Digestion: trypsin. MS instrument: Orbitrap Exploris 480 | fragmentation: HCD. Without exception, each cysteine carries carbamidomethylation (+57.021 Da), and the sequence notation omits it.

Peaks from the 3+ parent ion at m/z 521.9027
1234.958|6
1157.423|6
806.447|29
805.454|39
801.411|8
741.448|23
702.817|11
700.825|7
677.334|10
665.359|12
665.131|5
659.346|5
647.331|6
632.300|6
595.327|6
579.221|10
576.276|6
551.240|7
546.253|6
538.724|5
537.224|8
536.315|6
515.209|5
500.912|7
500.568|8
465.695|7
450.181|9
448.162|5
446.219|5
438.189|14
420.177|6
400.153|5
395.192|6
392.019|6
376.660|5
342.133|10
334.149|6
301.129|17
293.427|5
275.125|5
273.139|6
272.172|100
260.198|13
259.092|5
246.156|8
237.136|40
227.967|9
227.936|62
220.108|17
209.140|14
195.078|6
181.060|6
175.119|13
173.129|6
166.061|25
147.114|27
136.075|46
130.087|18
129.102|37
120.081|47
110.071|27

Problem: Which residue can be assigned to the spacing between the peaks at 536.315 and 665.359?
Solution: Observed difference: 129.044. Matching residue: glutamate (E). Residue mass: 129.043.

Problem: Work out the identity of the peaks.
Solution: y1 147.114; y2 260.198; y4 536.315; y5 665.359; y11^2+ 700.825; b2 301.129; b3 438.189; b6^2+ 376.660; b7^2+ 450.181; b9 1157.423; b9^2+ 579.221; y1-H2O 129.102; y1-NH3 130.087; y5-H2O 647.331; b3-H2O 420.177; a2 273.139; precursor-CH4SO^3+ 500.568; imm. H 110.071; imm. F 120.081; imm. Y 136.075

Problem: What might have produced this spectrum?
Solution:
#1 YHHQEGM(+15.99)EEFLK | very strong, 99%

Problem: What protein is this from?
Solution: Carboxypeptidase M (Cpm, A0AAX6SHM0, Heterocephalus glaber), residues 22 to 33.

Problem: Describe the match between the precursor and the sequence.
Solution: theoretical_mz=521.9014; error=+2.5 ppm.

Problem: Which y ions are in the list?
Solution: y1, y2, y4, y5 and y11.